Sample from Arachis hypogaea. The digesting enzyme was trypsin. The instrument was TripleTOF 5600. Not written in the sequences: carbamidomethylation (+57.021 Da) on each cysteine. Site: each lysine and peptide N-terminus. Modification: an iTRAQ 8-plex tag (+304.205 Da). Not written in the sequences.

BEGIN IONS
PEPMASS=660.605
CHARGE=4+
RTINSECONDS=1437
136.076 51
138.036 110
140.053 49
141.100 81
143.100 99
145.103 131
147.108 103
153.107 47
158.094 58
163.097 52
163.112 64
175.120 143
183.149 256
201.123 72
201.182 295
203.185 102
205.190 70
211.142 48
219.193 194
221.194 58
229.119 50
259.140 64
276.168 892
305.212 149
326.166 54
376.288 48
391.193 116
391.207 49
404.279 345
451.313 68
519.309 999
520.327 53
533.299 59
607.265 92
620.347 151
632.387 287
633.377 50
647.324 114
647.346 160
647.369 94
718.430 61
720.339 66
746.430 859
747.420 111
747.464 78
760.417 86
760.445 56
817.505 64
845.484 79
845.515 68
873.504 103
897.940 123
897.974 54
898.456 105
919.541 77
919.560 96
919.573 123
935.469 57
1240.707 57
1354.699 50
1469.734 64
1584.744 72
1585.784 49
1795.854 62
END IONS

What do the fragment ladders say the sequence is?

The precursor at m/z 660.605 with charge 4+ has a neutral mass of 2638.391 Da.

y-ion series, C-terminus onward, starting at 19.018 (water plus a proton):
y1 175.120: +156.102 = R
y2 276.168: +101.048 = T
y3 391.193: +115.025 = D
y5 607.265: +216.072 = possibly D + T, or E + S
y6 720.339: +113.074 = L/I
y? 1354.699: +634.360 = a stretch of undetermined residues
y? 1469.734: +115.035 = D
y? 1584.744: +115.010 = D
Spacing between the final y ion and MH+: 1054.65 = a stretch of undetermined residues

b ions, from the N-terminus, starting at a proton (1.007):
b1 404.279: +403.272 = V with the terminal +304.21
b2 519.309: +115.030 = D
b3 632.387: +113.078 = L/I
b4 746.430: +114.043 = N
b5 845.515: +99.085 = V

Between the cleavages of b 845.515 and y 1584.744, by the precursor mass: 210.15 = possibly L/I + P

Putting the steps together: VDLNV(210.15 Da)DD(634.360 Da)L(216.072 Da)DTR. This is not a full sequence. L is written for L/I.

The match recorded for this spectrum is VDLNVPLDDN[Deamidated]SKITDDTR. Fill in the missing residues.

210.15 = PL (calculated 210.137)
634.360 = N[Deamidated]SK[iTRAQ8plex] (calculated 634.359)
216.072 = TD (calculated 216.075)
The whole peptide comes to 2638.391 Da, against 2638.391 measured.

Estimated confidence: 98%
Explained peaks:
519.309	b2
276.168	y2
746.430	b4
404.279	b1
632.387	b3
183.149	int. PL-CO
620.347	y8++
305.212	tag ion
175.120	y1
897.940	y13++
391.193	y3
607.265	y5
201.123	int. DL-CO
1584.744	y11
845.515	b5
720.339	y6
817.505	a5
259.140	y2-NH3
1469.734	y10
158.094	y1-NH3
1354.699	y9
229.119	int. DL
376.288	a1
211.142	int. PL